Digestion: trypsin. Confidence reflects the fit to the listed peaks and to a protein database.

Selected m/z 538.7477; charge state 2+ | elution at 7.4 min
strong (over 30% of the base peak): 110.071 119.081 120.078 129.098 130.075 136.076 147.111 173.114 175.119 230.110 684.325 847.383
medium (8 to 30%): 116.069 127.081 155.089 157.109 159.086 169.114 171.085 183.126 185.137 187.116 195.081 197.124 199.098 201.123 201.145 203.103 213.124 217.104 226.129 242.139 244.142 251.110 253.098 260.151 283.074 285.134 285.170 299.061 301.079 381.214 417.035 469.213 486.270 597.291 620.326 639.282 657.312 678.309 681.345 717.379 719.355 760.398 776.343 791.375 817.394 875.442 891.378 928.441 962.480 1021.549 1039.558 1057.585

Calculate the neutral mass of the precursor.
First m/z − 1.00728, then × 2: 1075.481 Da.

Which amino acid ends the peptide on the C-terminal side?
K = lysine.

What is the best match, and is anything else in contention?
TQYSTDFSK [99%]

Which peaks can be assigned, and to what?
ion	m/z
Y immonium	136.076
y1	147.111
b2	230.110
y3	381.214
y5	597.291
y6	684.325
y7	847.383